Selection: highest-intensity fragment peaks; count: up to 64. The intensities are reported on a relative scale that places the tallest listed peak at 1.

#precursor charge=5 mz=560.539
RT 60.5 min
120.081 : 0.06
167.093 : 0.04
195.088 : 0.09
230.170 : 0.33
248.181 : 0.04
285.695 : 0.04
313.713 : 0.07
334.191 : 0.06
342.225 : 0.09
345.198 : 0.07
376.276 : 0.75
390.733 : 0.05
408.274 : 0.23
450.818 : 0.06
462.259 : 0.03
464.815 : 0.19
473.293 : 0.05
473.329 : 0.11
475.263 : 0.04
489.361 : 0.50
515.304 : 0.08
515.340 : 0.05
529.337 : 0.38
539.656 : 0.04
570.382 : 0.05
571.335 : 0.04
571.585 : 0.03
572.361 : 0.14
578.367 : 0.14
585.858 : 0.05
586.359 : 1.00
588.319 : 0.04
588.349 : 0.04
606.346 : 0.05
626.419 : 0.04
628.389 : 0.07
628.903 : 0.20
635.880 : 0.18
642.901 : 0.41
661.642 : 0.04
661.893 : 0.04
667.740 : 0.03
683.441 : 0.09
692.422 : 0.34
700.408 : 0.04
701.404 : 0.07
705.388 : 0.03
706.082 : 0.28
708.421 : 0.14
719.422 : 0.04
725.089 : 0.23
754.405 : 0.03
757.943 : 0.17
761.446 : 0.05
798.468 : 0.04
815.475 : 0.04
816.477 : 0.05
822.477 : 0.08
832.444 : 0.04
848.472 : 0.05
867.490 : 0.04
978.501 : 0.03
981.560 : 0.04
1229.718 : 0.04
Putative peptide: [TMT6plex]-DLK[TMT6plex]LENLMLDK[TMT6plex]DGHIK[TMT6plex], moderate; else [TMT6plex]-DIK[TMT6plex]LENLMLDK[TMT6plex]DGHIK[TMT6plex], very weak
Precursor neutral mass: 2797.659 Da
Marked peaks under the best match:
- 167.093: int. GH-CO
- 195.088: int. GH
- 230.170: whole tag
- 313.713: y3++
- 342.225: y4++
- 345.198: b1
- 376.276: y1
- 390.733: y5-H2O++
- 408.274: b3++
- 464.815: b4++
- 473.293: int. DK[TMT6plex]
- 489.361: y2
- 529.337: b5++
- 578.367: y6++
- 586.359: b6++
- 588.319: int. DK[TMT6plex]D
- 626.419: y3
- 635.880: y7++
- 642.901: b7++
- 667.740: b11+++
- 683.441: y4
- 692.422: y8++
- 701.404: int. LDK[TMT6plex]D
- 706.082: b12+++
- 708.421: b8++
- 725.089: b13+++
- 757.943: y9++
- 798.468: y5
- 822.477: b10++

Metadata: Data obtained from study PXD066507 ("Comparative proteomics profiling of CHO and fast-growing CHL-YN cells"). Origin (species): Cricetulus griseus. Sample details: tmt channels: CHO-K1-IgG cells, CHL-YN-IgG cells, lung tissue (triplicates); fraction: 12. Proteins were subjected to digestion with trypsin. Recorded with HCD fragmentation (instrument: Orbitrap Fusion Lumos).